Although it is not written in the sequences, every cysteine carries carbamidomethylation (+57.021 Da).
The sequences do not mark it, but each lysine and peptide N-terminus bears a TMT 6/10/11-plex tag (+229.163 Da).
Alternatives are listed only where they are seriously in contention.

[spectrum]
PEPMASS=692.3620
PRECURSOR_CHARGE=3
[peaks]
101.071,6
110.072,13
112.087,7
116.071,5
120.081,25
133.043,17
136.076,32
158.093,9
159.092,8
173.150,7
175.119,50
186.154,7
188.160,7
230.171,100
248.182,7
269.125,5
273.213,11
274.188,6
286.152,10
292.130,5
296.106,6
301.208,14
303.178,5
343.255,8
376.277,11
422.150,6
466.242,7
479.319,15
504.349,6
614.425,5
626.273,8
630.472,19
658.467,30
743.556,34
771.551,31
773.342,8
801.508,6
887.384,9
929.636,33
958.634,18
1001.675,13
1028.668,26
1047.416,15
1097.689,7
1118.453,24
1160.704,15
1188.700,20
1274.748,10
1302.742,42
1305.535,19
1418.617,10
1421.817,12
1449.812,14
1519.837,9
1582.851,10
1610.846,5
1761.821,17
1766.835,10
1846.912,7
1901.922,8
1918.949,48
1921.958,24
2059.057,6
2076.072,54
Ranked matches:
1. AKLWACNFCYQR, probability 99%
PTMs: only the fixed ones; Monoisotopic mass: 2074.0647 Da; Precursor mass error: -0.2 ppm; Cleavages seen: 11 of 11; From protein: Protein transport protein Sec23A (SEC23A, Q15436); Precursor neutral mass: 2074.064 Da; Order not fixed by the main ion series: none
Peaks accounted for: y(1) at 175.12, y(2) at 303.18, y(3) at 466.24, y(4) at 626.27, y(5) at 773.34, y(6) at 887.38, y(7) at 1047.42, y(8) at 1118.45, b(1) at 301.21, b(2) at 658.47, b(3) at 771.55, b(4)++ at 479.32, b(5) at 1028.67, b(6) at 1188.70, b(7) at 1302.74, b(8) at 1449.81, y(1)-NH3 at 158.09, y(2)-NH3 at 286.15, a(1) at 273.21, a(2) at 630.47, a(3) at 743.56, a(6) at 1160.70, a(7) at 1274.75, a(8) at 1421.82, int YQ at 292.13, int CNF at 422.15, immonium Q at 101.07, immonium R-NH3 at 112.09, immonium F at 120.08, immonium C(cam) at 133.04, immonium Y at 136.08, immonium W at 159.09, tag ion at 230.17

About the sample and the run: Organism(s): Homo sapiens. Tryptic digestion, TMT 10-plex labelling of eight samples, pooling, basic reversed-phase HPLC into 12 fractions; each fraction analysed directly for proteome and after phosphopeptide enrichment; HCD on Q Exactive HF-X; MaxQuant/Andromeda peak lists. Experimental condition: strain: iPSC line with NKX2-1 GFP and SFTPC tdTomato reporters; material: iPSC-derived alveolar epithelial type 2 cells; genotype: doxycycline-inducible KRAS G12D in AAVS1; extract: whole proteome; tmt mix: doxycycline vs vehicle. Digestion of the proteins employed trypsin. The measurements were made on Q Exactive HF-X. Fragments with a clear isotope pattern were recalculated as singly charged ions.